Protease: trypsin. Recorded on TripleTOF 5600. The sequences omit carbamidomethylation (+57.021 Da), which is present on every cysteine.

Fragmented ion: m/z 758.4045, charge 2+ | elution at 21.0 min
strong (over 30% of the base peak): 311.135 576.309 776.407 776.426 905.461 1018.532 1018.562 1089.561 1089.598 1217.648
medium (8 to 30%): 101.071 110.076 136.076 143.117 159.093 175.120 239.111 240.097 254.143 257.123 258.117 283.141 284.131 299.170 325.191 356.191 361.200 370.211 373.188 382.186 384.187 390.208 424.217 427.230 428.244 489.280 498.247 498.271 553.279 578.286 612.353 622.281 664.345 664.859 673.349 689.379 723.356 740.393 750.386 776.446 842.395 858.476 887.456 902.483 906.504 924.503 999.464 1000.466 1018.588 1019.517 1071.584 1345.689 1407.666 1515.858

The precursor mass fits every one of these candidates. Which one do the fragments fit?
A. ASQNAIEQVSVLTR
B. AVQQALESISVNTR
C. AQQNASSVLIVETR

B

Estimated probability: 0.99
Peaks accounted for:
Imm-Q	101.071
a2	143.117
y1	175.120
internal QQ	257.123
b3	299.170
internal VQQ	356.191
y3-NH3	373.188
y3	390.208
b4	427.230
y4	489.280
b5	498.271
y5	576.309
y12-H2O²⁺	664.345
y12²⁺	673.349
b7-NH3	723.356
b7	740.393
y7	776.426
y8-H2O	887.456
y8	905.461
y9	1018.562
y10-H2O	1071.584
y10	1089.598
y11	1217.648
y12	1345.689